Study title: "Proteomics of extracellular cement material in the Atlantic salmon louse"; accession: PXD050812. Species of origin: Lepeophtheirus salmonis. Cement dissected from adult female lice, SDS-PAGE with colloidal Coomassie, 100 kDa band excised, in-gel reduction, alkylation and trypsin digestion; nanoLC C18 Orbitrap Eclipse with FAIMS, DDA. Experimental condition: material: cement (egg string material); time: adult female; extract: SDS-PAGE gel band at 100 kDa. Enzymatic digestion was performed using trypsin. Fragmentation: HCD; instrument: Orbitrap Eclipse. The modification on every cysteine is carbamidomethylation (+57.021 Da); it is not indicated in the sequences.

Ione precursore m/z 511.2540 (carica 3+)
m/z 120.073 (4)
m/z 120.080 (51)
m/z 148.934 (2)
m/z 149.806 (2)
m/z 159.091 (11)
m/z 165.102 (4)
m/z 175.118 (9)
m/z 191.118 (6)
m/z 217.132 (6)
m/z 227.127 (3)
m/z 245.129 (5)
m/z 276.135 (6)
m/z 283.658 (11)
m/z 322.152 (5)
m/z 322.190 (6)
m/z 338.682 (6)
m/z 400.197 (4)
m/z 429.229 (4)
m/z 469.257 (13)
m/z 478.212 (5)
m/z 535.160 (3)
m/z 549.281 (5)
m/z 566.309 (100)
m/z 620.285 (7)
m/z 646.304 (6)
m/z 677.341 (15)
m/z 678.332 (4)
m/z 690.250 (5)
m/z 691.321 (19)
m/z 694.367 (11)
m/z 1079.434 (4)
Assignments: 175.118 [y(1)]; 322.190 [y(2)]; 469.257 [y(3)]; 566.309 [y(4)]; 283.658 [y(4) 2+]; 694.367 [y(5)]; 478.212 [b(3)]; 620.285 [b(5)]; 691.321 [b(6)]; 549.281 [y(4)-NH3]; 677.341 [y(5)-NH3]; 322.152 [a(2)]; 217.132 [int(PF-CO)]; 245.129 [int(PF)]; 276.135 [int(FQ)]; 120.080 [immonium F]; 159.091 [immonium W]
Putative IDs:
#1 WYQAAAFQPFFR (0.99)
Modifications: none
Elemental formula: C77H98N18O16
Theoretical neutral mass: 1530.7408 Da
Error: -0.4 ppm
Bond coverage: 8 of 11
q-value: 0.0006
Protein match: GANAB (LSAA_11616, A0A7R8HA48)
Species: Lepeophtheirus salmonis
Measured neutral mass: 1530.740 Da
Residues whose order the peaks leave open: W1-Q3